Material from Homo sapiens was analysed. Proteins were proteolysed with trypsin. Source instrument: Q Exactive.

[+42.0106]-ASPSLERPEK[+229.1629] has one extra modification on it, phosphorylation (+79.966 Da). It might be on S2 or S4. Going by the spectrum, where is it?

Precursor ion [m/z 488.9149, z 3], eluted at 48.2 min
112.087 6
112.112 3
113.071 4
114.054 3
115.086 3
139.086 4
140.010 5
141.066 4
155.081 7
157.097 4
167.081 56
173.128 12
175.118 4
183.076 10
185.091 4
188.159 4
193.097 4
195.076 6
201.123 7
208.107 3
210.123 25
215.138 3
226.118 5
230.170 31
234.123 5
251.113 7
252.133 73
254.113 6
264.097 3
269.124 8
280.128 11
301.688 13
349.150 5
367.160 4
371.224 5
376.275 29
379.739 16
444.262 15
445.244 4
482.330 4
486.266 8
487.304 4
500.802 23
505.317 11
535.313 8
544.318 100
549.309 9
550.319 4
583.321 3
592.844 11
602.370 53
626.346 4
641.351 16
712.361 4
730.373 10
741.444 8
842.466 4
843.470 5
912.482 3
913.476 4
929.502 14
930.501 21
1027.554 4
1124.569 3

The evidence from y7(2+) at 544.318 and y8(2+) at 592.844 fits S2 and not S4. The site is S2, that is, [+42.0106]-AS[+79.9663]PSLERPEK[+229.1629].

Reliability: near certain
Peak assignments: y1 at 376.275, y2 at 505.317, y3 at 602.370, y3(2+) at 301.688, y4(2+) at 379.739, y5(2+) at 444.262, y6(2+) at 500.802, y7(2+) at 544.318, y8(2+) at 592.844, b1 at 114.054, y2-H2O at 487.304, y4-NH3 at 741.444, y4-NH3(2+) at 371.224, y7-H2O(2+) at 535.313, b2-H3PO4 at 183.076, b3-H3PO4 at 280.128, b4-H3PO4 at 367.160, internal PS-CO at 157.097, internal PS-H2O at 167.081, internal SL-CO at 173.128, internal PS at 185.091, internal SL at 201.123, internal SLER at 486.266, internal PSLER at 583.321, immonium R-NH3 at 112.087, cleaved tag at 230.170